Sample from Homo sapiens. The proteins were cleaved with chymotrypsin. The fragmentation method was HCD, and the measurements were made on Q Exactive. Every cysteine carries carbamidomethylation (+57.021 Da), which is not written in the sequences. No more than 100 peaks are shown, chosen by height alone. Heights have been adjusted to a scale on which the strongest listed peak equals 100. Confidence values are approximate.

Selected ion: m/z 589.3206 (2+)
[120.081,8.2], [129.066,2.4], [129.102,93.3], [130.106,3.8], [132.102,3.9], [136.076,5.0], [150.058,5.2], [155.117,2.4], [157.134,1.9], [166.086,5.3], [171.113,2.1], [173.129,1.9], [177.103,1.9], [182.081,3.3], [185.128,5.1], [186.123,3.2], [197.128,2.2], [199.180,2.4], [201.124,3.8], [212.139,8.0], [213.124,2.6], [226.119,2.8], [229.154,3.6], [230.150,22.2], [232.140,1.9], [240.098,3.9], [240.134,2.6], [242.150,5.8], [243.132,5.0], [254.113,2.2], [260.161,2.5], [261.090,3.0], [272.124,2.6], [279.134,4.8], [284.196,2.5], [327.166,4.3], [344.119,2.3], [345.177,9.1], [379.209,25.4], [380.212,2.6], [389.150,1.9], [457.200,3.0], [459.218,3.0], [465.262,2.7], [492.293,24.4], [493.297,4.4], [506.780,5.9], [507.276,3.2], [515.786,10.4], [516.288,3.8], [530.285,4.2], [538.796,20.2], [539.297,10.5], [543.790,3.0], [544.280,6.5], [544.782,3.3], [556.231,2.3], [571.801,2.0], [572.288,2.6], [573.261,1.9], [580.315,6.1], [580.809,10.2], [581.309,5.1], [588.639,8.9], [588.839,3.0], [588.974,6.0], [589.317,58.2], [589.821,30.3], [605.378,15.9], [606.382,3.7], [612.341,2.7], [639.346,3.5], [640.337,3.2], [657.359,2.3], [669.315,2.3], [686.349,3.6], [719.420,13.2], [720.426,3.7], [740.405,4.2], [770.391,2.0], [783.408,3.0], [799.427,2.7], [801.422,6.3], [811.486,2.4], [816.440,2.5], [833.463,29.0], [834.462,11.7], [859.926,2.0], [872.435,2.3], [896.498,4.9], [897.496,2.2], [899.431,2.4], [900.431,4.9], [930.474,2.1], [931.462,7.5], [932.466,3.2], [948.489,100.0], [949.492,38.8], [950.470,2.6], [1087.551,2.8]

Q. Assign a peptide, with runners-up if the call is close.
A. TKDNNLLGRF (high, 99%)

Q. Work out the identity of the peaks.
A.
m/z 166.086: y1
m/z 379.209: y3
m/z 492.293: y4
m/z 605.378: y5
m/z 719.420: y6
m/z 833.463: y7
m/z 948.489: y8
m/z 538.796: y9++
m/z 230.150: b2
m/z 345.177: b3
m/z 459.218: b4
m/z 573.261: b5
m/z 686.349: b6
m/z 799.427: b7
m/z 506.780: b9++
m/z 816.440: y7-NH3
m/z 930.474: y8-H2O
m/z 931.462: y8-NH3
m/z 530.285: y9-NH3++
m/z 212.139: b2-H2O
m/z 213.124: b2-NH3
m/z 327.166: b3-H2O
m/z 556.231: b5-NH3
m/z 669.315: b6-NH3
m/z 580.315: precursor-H2O++
m/z 580.809: precursor-NH3++
m/z 589.317: precursor++
m/z 171.113: LG internal
m/z 284.196: LLG internal
m/z 344.119: DNN internal
m/z 120.081: imm. F
m/z 380.212: y3 M+1
m/z 493.297: y4 M+1
m/z 539.297: y9++ M+1
m/z 581.309: precursor-NH3++ M+1
m/z 589.821: precursor++ M+1
m/z 606.382: y5 M+1
m/z 720.426: y6 M+1
m/z 834.462: y7 M+1
m/z 932.466: y8-NH3 M+1
m/z 949.492: y8 M+1

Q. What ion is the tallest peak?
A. Peak at m/z 948.489, assigned y8: the last 8 residues (DNNLLGRF), charge 1+.

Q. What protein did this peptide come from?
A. Heat shock 70 kDa protein 1-like (HSPA1L, P34931), residues 452 to 461; the same sequence is also encoded elsewhere (other genes: 2).

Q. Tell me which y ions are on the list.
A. y1, y3, y4, y5, y6, y7, y8 and y9.